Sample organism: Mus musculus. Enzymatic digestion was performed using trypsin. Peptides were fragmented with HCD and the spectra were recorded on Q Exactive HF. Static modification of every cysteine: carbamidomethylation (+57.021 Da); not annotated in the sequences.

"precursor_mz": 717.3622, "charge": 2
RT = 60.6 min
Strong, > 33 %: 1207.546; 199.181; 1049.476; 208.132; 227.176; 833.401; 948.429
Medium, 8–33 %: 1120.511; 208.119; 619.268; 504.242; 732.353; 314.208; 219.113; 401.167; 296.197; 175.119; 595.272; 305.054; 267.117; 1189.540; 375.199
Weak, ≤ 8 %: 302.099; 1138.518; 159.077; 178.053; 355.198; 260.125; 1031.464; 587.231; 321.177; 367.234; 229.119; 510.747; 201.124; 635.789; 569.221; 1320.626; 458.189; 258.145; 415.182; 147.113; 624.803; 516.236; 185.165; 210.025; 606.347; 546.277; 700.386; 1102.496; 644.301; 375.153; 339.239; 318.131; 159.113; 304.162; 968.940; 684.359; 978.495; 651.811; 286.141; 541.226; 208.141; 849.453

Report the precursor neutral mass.
Neutral mass = 2 × (m/z − 1.00728) = 1432.710 Da.

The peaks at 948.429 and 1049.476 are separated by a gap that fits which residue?
A gap of 101.047 fits threonine (T), residue mass 101.048.

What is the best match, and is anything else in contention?
LLSATDTLDEAER - 99%

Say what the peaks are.
175.119 → y1
304.162 → y2
375.199 → y3
504.242 → y4
619.268 → y5
732.353 → y6
833.401 → y7
948.429 → y8
1049.476 → y9
1120.511 → y10
1207.546 → y11
1320.626 → y12
227.176 → b2
314.208 → b3
1031.464 → y9-H2O
516.236 → y9-H2O++
1102.496 → y10-H2O
1189.540 → y11-H2O
595.272 → y11-H2O++
651.811 → y12-H2O++
296.197 → b3-H2O
367.234 → b4-H2O
684.359 → b7-H2O
199.181 → a2
159.077 → int(SA)
201.124 → int(LS)
229.119 → int(LD)
260.125 → int(SAT)
318.131 → int(TDT)
375.153 → int(SATD)

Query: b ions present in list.
b2 and b3.

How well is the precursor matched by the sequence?
Theoretical m/z = 717.3596, thus error = +3.7 ppm.

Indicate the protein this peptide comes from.
Acetylcholinesterase (Ache, P21836), residues 570 to 582.

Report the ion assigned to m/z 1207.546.
The annotation at m/z 1207.546 is y11, which stands for the last 11 residues (SATDTLDEAER), charge 1+.